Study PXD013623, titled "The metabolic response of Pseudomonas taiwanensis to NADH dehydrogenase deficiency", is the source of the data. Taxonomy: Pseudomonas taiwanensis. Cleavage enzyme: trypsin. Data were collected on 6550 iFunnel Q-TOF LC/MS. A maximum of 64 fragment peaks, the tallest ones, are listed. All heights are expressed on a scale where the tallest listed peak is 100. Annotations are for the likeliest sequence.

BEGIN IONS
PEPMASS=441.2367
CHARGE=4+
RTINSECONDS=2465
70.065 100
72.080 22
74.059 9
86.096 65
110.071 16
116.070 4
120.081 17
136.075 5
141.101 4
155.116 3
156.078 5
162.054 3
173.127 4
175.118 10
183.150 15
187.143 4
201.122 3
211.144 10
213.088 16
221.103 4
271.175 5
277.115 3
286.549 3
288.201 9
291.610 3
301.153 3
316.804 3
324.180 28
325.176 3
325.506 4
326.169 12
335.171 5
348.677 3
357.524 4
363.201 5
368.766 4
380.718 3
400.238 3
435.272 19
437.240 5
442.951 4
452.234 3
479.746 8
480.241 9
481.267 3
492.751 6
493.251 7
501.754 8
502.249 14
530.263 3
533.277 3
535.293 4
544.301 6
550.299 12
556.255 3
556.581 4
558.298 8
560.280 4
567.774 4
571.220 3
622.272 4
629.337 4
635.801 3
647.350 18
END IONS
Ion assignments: imm(P) 70.065, imm(V) 72.080, imm(T) 74.059, imm(L/I) 86.096, imm(H) 110.071, imm(F) 120.081, int(VT-28) 173.127, y1 175.118, a2 183.150, int(VT) 201.122, b2 211.144, int(PD) 213.088, y2-17 271.175, y2 288.201, b8^3 301.153, y5^2 324.180, b3 326.169, y6^2 380.718, y3 435.272, b9-18^2 492.751, b9-18^2 isotope 493.251, b9^2 501.754, y4-17 533.277, y4 550.299, b10^2 558.298, y5-18 629.337, y5 647.350
Putative peptide: PIDVTTHHTLPDFIR, 99%
Mods: none
Calculated mass: 1760.9210 Da
Share of listed intensity explained: 73%
Backbone bonds with an ion: 9 of 14